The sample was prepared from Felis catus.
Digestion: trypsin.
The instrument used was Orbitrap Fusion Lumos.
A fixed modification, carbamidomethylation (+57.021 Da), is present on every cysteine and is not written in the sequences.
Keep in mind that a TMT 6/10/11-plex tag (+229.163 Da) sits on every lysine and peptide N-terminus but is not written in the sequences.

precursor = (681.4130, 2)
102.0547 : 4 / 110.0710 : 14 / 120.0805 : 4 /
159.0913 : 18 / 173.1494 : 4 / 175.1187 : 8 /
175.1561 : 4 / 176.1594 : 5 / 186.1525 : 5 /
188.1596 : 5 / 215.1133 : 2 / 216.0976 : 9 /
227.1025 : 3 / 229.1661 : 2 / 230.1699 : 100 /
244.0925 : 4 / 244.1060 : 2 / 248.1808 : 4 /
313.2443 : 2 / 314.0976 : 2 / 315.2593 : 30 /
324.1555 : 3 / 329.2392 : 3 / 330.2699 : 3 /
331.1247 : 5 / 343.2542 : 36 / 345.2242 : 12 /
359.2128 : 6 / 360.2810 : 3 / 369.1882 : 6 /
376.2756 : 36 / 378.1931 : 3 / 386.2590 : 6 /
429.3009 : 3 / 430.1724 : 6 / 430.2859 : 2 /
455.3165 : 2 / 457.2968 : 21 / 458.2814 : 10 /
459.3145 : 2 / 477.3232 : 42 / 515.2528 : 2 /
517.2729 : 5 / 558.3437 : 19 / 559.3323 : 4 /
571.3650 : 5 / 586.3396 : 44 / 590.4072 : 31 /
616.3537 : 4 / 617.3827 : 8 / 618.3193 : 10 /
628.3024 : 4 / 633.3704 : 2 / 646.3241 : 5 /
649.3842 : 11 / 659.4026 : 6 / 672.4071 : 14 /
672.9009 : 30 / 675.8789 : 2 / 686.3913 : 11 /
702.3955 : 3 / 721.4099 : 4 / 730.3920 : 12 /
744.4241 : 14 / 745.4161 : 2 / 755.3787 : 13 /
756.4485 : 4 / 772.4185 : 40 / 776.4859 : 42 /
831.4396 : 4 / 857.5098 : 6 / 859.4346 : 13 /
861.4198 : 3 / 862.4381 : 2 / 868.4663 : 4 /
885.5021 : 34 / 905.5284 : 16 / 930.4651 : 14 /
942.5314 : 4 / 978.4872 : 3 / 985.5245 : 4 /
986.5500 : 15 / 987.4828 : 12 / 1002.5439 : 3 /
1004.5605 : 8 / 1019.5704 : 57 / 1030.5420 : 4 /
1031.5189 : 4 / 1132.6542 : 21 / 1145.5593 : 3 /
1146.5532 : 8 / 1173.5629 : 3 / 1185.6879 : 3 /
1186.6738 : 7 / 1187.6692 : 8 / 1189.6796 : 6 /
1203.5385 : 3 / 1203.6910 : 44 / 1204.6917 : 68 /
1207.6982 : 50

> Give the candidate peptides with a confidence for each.
1. INEWLTK: almost certain, 99%

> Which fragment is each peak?
102.0547 [imm. E]; 159.0913 [imm. W]; 216.0976 [int(NE-28)]; 230.1699 [whole tag]; 244.0925 [int(NE)]; 315.2593 [a1]; 343.2542 [b1]; 376.2756 [y1]; 429.3009 [a2]; 430.1724 [int(NEW)]; 457.2968 [b2]; 459.3145 [y2-18]; 477.3232 [y2]; 558.3437 [a3]; 586.3396 [b3]; 590.4072 [y3]; 672.4071 [precursor-18(2+)]; 672.9009 [precursor-17(2+)]; 744.4241 [a4]; 772.4185 [b4]; 776.4859 [y4]; 857.5098 [a5]; 885.5021 [b5]; 905.5284 [y5]; 986.5500 [b6]; 1002.5439 [y6-17]; 1019.5704 [y6]

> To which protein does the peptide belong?
Caldesmon 1 (CALD1, A0ABI7WYJ1), residues 743 to 749.